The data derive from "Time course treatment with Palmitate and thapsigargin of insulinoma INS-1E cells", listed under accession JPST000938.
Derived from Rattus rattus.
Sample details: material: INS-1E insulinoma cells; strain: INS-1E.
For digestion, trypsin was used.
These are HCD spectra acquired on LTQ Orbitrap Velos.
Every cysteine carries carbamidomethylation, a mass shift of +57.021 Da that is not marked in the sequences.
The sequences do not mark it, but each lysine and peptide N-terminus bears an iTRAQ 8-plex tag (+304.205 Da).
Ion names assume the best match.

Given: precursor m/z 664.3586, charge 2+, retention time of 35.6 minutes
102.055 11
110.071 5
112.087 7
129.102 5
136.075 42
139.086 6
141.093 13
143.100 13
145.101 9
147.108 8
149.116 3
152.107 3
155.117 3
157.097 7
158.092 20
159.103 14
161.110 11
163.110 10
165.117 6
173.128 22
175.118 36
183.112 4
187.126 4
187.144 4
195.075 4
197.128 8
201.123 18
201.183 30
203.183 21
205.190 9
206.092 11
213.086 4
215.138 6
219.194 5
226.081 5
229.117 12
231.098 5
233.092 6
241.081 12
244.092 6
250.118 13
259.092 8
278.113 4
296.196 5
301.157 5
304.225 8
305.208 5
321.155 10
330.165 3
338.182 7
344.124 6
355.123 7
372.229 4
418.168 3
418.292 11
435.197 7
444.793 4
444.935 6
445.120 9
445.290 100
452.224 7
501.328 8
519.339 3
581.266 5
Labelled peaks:
y1 175.118
y2 338.182
y3 452.224
y4 581.266
b1 418.292
b2 519.339
y1-NH3 158.092
y2-NH3 321.155
y3-NH3 435.197
b2-H2O 501.328
internal TVE 330.165
imm. E 102.055
imm. R-NH3 112.087
imm. Y 136.075
tag ion 305.208
ID: LTVEENYR
Match confidence: almost certain
Other possibilities: none found
Molecular formula: C51[13C]7H94N15[15N]O19 | Bond coverage: 6 of 7 | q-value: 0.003 | Observed mass: 1326.703 Da